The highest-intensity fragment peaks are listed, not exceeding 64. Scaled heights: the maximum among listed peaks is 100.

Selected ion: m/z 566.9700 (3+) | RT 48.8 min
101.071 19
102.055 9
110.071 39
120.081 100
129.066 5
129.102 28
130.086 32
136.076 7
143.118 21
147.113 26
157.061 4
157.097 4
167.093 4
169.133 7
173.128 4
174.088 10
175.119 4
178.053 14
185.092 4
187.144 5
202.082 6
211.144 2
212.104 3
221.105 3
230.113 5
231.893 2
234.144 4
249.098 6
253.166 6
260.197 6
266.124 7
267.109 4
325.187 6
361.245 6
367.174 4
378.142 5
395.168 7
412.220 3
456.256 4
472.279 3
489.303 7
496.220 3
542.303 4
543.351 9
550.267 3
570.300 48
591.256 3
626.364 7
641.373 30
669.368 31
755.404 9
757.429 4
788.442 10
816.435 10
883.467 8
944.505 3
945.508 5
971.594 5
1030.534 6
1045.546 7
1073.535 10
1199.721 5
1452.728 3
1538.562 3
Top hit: LRE[Carbamidomethyl]NVFQEHQTLK, low, 45% or [Carbamidomethyl]-LRENVFQEHQTLK, very low, 30% or anything else, very low, 25%
Localization is not certain.
Neutral mass: 1697.888 Da
Peak labels for the first candidate:
- imm Q, 101.07
- imm E, 102.06
- imm H, 110.07
- imm F, 120.08
- y(1)-H2O, 129.10
- y(1)-NH3, 130.09
- y(1), 147.11
- int(QT-H2O), 212.10
- int(QT), 230.11
- int(EH-H2O), 249.10
- b(2)-NH3, 253.17
- y(2), 260.20
- int(HQ), 266.12
- int(EH), 267.11
- y(3), 361.25
- int(HQT), 367.17
- int(QEH), 395.17
- b(3), 456.26
- y(4)-NH3, 472.28
- y(4), 489.30
- a(4), 542.30
- b(4), 570.30
- y(5), 626.36
- a(5), 641.37
- b(5), 669.37
- y(6), 755.40
- a(6), 788.44
- b(6), 816.44
- y(7), 883.47
- y(8), 1030.53
- a(8), 1045.55
- b(8), 1073.54

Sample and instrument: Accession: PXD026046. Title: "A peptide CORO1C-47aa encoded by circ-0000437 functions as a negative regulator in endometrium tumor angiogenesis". Organism(s): Homo sapiens. Recorded for this sample: strain: Ishikawa; material: cells; treatment: anti-HA immunoprecipitation. The peptides come from proteins digested with trypsin. Data were collected with HCD fragmentation on LTQ Orbitrap Elite.